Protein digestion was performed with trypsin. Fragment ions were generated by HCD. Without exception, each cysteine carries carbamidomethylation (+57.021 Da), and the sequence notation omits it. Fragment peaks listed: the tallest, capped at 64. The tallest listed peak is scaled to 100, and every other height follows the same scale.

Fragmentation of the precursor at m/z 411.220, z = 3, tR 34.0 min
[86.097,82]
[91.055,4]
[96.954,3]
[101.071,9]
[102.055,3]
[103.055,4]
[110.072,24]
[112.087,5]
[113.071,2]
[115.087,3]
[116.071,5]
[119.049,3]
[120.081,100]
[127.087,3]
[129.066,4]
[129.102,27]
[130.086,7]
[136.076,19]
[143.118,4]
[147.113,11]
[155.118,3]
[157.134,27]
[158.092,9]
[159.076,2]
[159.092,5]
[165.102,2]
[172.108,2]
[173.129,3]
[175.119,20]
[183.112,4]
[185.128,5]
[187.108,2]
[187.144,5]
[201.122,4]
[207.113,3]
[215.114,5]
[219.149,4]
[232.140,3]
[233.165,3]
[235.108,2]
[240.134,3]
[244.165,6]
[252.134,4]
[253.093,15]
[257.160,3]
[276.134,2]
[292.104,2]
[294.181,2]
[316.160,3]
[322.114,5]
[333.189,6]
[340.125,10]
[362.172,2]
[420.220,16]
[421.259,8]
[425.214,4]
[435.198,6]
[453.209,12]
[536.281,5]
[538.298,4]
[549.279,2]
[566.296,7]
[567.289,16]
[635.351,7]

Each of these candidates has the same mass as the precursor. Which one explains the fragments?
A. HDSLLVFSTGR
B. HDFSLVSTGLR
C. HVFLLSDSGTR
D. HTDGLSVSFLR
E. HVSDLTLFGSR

The answer is HDSLLVFSTGR, option A. Matched b and y fragment ions: 9 for A, 2 for B, 3 for C, 1 for D and 1 for E.

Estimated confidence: 99%
Interpreted peaks: immonium L/I = 86.10, immonium H = 110.07, immonium R-NH3 = 112.09, immonium F = 120.08, y1-NH3 = 158.09, int(TG) = 159.08, int(SL-CO) = 173.13, y1 = 175.12, int(SL-H2O) = 183.11, int(SL) = 201.12, int(FS-CO) = 207.11, y2-NH3 = 215.11, y2 = 232.14, int(FS) = 235.11, b2 = 253.09, y3-NH3 = 316.16, b3-H2O = 322.11, y3 = 333.19, b3 = 340.13, y4 = 420.22, a4 = 425.21, b4-H2O = 435.20, b4 = 453.21, a5 = 538.30, y5-H2O = 549.28, b5 = 566.30, y5 = 567.29